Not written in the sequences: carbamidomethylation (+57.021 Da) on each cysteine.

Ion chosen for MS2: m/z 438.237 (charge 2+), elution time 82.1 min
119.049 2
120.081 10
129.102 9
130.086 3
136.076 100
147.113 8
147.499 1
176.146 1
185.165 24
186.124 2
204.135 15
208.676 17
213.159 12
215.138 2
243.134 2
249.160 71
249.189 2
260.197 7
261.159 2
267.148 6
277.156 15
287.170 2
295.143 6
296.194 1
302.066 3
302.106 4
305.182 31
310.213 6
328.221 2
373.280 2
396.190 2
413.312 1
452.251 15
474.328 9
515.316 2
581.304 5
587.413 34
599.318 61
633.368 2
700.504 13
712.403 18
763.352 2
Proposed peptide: YLFFTGK
Estimated confidence: secure, 99%
Molecular formula: C45H62N8O10
Calculated monoisotopic mass: 874.4589 Da
Backbone bonds with an ion: 6 of 6
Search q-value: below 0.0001
Species: Liquorilactobacillus nagelii
Measured neutral mass: 874.459 Da
Order not fixed by the main ion series: none
Fragment annotation: 120.081 [imm(F)] | 129.102 [y1-H2O] | 130.086 [y1-NH3] | 136.076 [imm(Y)] | 147.113 [y1] | 186.124 [y2-H2O] | 204.135 [y2] | 249.160 [a2] | 261.159 [internal-LF] | 267.148 [internal-FF-CO] | 277.156 [b2] | 287.170 [y3-H2O] | 295.143 [internal-FF] | 305.182 [y3] | 396.190 [internal-FFT] | 452.251 [y4] | 581.304 [y5-H2O] | 599.318 [y5] | 712.403 [y6]

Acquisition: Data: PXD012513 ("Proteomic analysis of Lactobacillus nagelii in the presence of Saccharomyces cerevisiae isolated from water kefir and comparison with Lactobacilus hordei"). Sample conditions: organism: Liquorilactobacillus hordei; strain: TMW 1.1822; material: whole culture cells; treatment: none (single culture); time: 10 hour; medium: water kefir medium. The proteins were cleaved with trypsin. The fragmentation method was HCD, and the measurements were made on Q Exactive HF.